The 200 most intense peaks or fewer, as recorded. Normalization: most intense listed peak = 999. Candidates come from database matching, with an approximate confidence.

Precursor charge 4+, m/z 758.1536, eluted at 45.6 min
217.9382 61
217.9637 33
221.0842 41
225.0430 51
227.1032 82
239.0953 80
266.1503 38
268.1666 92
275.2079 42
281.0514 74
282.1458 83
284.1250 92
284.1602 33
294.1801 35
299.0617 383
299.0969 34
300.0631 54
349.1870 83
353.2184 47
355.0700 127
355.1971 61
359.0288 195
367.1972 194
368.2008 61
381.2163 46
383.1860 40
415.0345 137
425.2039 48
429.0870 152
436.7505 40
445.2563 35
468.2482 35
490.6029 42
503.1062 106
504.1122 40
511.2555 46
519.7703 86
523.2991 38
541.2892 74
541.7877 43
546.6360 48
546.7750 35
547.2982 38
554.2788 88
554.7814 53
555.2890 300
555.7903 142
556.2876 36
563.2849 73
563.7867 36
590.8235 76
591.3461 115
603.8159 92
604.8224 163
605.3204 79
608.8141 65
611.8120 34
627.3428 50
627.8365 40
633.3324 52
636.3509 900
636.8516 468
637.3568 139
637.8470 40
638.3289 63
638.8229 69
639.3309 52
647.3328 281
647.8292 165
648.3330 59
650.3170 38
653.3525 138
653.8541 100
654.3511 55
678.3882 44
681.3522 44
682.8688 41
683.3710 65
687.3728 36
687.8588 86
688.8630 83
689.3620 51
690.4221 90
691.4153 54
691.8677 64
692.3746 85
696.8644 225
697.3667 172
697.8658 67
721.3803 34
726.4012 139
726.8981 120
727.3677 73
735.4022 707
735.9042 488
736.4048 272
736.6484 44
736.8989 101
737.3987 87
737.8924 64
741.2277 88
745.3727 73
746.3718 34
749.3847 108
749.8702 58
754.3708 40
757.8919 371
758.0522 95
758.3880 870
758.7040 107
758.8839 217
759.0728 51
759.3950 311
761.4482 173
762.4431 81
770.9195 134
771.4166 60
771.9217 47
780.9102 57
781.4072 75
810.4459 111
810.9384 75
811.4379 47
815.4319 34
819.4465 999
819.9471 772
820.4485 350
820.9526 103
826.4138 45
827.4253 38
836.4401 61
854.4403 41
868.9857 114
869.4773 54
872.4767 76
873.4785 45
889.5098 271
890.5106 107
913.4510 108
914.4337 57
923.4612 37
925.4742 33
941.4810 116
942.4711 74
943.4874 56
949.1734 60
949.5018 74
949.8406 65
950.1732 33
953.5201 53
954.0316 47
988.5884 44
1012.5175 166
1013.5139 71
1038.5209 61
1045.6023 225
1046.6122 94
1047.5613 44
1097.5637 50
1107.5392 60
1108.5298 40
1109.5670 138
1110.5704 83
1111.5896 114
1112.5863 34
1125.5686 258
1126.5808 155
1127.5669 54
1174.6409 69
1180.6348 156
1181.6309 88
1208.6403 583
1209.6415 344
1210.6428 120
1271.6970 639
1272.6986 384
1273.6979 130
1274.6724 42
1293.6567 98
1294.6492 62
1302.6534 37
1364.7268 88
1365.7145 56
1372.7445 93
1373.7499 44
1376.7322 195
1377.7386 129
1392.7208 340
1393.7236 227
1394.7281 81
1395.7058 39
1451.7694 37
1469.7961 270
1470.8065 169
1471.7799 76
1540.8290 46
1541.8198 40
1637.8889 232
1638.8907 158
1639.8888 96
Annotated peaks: y2 = 275.2079, y5 = 591.3461, y6 = 690.4221, y7 = 761.4482, y8 = 889.5098, y8²⁺ = 445.2563, y9 = 988.5884, y10 = 1045.6023, y10²⁺ = 523.2991, y11 = 1174.6409, y12 = 1271.6970, y12²⁺ = 636.3509, y13 = 1372.7445, y14 = 1469.7961, y14²⁺ = 735.4022, y14³⁺ = 490.6029, y15 = 1540.8290, y15²⁺ = 770.9195, y16 = 1637.8889, y16²⁺ = 819.4465, y16³⁺ = 546.6360, y17²⁺ = 868.9857, y28³⁺ = 949.1734, y29²⁺ = 1471.7799, b3 = 282.1458, b4 = 381.2163, b5 = 468.2482, b7 = 681.3522, b10 = 1038.5209, b10²⁺ = 519.7703, b11 = 1125.5686, b11²⁺ = 563.2849, b12²⁺ = 611.8120, b13 = 1293.6567, b13²⁺ = 647.3328, b14 = 1392.7208, b14²⁺ = 696.8644, b16²⁺ = 780.9102, y8-NH3 = 872.4767, y8-NH3²⁺ = 436.7505, y12-H2O²⁺ = 627.3428, y12-NH3²⁺ = 627.8365, y14-H2O = 1451.7694, y14-H2O²⁺ = 726.4012, y16-H2O²⁺ = 810.4459, b10-NH3²⁺ = 511.2555, b11-H2O²⁺ = 554.2788, b13-H2O²⁺ = 638.3289, b13-NH3²⁺ = 638.8229, b14-H2O²⁺ = 687.8588, b21-H2O²⁺ = 1012.5175, a4 = 353.2184, a11 = 1097.5637, a14 = 1364.7268, int(PE) = 227.1032, int(PAP) = 266.1503, int(PAV) = 268.1666, int(PEG) = 284.1250, int(PVS) = 284.1602, int(PPV) = 294.1801, int(SPAV) = 355.1971, int(PAPT) = 367.1972, int(PTPE) = 425.2039, int(PAPT) iso1 = 368.2008, b11-H2O²⁺ iso1 = 554.7814, b11²⁺ iso1 = 563.7867, y12²⁺ iso1 = 636.8516, y12²⁺ iso2 = 637.3568, b13²⁺ iso1 = 647.8292, b13²⁺ iso2 = 648.3330, b14²⁺ iso1 = 697.3667, b14²⁺ iso2 = 697.8658, y14-H2O²⁺ iso1 = 726.8981, y14²⁺ iso1 = 735.9042, y14²⁺ iso2 = 736.4048, y15²⁺ iso1 = 771.4166, y15²⁺ iso2 = 771.9217, b16²⁺ iso1 = 781.4072, y16²⁺ iso1 = 819.9471, y16²⁺ iso2 = 820.4485, y16²⁺ iso3 = 820.9526, y8-NH3 iso1 = 873.4785, y8 iso1 = 890.5106, y28³⁺ iso1 = 949.5018, y28³⁺ iso2 = 949.8406, y28³⁺ iso3 = 950.1732, y10 iso1 = 1046.6122, b11 iso1 = 1126.5808, y12 iso1 = 1272.6986, y12 iso2 = 1273.6979, b13 iso1 = 1294.6492, y13 iso1 = 1373.7499, b14 iso1 = 1393.7236, b14 iso2 = 1394.7281, y14 iso1 = 1470.8065, y15 iso1 = 1541.8198, y16 iso1 = 1638.8907, y16 iso2 = 1639.8888
Interpretation: SPPVSVNRNSSPAVPAPTPEGVQAVNTTKK [high, 99%]
Chemical formula: C130H217N39O44 | Calculated monoisotopic mass: 3028.5942 Da | Mass error: -2.9 ppm | Bond coverage: 23 of 29 | Residues the ladder does not order: V6-N7, R8-S10, N26-T28

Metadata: Sample from Mus musculus. NP40 lysis; anti-ARAF immunoprecipitation with protein-A magnetic beads; on-bead trypsin/LysC digestion; C18 StageTip desalting; nanoLC on a 50 cm C18 column; Q Exactive HF-X, data-dependent top-20 HCD, label-free. Experimental condition: strain: NRAS-mutated mouse melanoma cells; material: cultured melanoma cells; medium: HAM F-12 with 10% fetal bovine serum; extract: anti-ARAF immunoprecipitation, on-bead tryptic digest. Peptides were generated by digestion with trypsin. Recorded with HCD fragmentation (instrument: Q Exactive HF-X).